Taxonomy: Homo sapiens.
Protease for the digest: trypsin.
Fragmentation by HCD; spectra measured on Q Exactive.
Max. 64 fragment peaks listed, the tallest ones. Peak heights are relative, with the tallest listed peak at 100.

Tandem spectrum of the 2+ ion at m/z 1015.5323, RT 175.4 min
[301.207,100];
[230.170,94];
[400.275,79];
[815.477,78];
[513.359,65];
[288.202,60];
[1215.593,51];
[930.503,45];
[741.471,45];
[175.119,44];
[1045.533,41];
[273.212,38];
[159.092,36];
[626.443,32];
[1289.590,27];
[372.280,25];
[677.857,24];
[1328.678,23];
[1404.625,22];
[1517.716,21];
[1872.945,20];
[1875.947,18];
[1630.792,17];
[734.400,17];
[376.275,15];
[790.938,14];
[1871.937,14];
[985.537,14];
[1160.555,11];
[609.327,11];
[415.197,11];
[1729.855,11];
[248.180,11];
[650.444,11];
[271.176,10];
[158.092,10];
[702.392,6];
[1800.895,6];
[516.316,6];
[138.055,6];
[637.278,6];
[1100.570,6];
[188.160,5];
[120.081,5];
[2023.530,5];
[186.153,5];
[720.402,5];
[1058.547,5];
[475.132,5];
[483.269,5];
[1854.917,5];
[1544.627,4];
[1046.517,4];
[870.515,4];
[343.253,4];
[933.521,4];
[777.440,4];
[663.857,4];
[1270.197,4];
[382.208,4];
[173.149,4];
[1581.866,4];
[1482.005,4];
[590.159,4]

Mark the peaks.
175.119 -> y1; 288.202 -> y2; 516.316 -> y4; 702.392 -> y5; 815.477 -> y6; 930.503 -> y7; 1045.533 -> y8; 1160.555 -> y9; 1289.590 -> y10; 1404.625 -> y11; 1517.716 -> y12; 1630.792 -> y13; 1729.855 -> y14; 301.207 -> b1; 400.275 -> b2; 513.359 -> b3; 626.443 -> b4; 741.471 -> b5; 870.515 -> b6; 985.537 -> b7; 1100.570 -> b8; 1215.593 -> b9; 1328.678 -> b10; 158.092 -> y1-NH3; 271.176 -> y2-NH3; 273.212 -> a1; 372.280 -> a2; 415.197 -> int. DLW; 475.132 -> int. DEDD; 159.092 -> Imm-W; 230.170 -> tag ion

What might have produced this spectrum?
[+229.1629]-AVLLDEDDDLWVELR
Estimated confidence: 99%
Alternatives: nothing close

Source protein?
Syntaxin-binding protein 2 (STXBP2, Q15833), residues 278 to 292.

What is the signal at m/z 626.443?
That peak, m/z 626.443, is b4: the first 4 residues (AVLL), charge 1+.

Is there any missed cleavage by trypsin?
None.

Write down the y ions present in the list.
y1, y2, y4, y5, y6, y7, y8, y9, y10, y11, y12, y13 and y14.